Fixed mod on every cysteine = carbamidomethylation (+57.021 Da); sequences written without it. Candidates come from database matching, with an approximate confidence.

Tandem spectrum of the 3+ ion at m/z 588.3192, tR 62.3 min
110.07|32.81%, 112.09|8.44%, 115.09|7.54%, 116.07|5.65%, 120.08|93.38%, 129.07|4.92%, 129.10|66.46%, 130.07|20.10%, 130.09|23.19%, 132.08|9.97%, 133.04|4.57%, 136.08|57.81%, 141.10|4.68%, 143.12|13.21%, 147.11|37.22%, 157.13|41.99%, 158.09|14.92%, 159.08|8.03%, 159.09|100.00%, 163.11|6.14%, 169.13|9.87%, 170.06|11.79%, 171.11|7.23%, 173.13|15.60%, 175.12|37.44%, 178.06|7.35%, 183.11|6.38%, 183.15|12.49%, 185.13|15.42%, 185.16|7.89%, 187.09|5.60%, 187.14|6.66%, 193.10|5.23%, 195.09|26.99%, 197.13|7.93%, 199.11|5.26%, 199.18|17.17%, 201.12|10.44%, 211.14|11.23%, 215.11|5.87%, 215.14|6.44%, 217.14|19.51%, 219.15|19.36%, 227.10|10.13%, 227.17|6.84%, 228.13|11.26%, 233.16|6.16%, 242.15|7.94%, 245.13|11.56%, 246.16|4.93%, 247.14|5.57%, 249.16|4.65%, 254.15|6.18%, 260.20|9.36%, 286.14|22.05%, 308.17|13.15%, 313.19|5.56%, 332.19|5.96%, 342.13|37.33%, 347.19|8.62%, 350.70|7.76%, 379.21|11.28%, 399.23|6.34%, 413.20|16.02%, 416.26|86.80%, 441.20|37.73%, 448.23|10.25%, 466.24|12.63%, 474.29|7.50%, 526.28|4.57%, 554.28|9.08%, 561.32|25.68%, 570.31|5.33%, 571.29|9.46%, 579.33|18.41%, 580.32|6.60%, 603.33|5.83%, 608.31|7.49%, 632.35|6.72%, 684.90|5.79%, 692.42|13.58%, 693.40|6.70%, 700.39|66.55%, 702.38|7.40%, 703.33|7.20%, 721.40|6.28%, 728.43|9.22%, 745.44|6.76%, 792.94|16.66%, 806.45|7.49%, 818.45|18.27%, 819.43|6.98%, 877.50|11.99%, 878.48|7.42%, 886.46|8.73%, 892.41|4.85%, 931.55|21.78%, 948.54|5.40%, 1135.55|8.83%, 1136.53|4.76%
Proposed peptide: GHIASILNAWPEDVIK
Estimated confidence: confident, 99%
PTMs: none | Elemental formula: C81H127N21O23 | Calculated mass: 1761.9414 Da | Matched intensity: 38% | Backbone bonds with an ion: 13 of 15 | From protein: Malic enzyme (ME1, G1T013) | Species: Oryctolagus cuniculus | Observed mass: 1761.936 Da
Peak assignments: 147.11 -> y1 +K | 260.20 -> y2 +I | 474.29 -> y4 +DV | 603.33 -> y5 +E | 700.39 -> y6 +P | 350.70 -> y6^2 | 886.46 -> y7 +W | 195.09 -> b2 +GH | 308.17 -> b3 +I | 379.21 -> b4 +A | 466.24 -> b5 +S | 579.33 -> b6 +I | 692.42 -> b7 +L | 806.45 -> b8 +N | 877.50 -> b9 +A | 129.10 -> y1-H2O | 130.09 -> y1-NH3 | 448.23 -> b5-H2O | 561.32 -> b6-H2O | 342.13 -> int(PED) | 441.20 -> int(PEDV) | 554.28 -> int(PEDVI) | 110.07 -> imm. H | 159.09 -> imm. W

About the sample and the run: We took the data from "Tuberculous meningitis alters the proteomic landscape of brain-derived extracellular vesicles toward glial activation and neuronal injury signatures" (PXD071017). In terms of species, the sample is from Oryctolagus cuniculus. Recorded for this sample: material: brain-derived extracellular vesicles. The sample was digested using trypsin. Instrument = Orbitrap Exploris 240.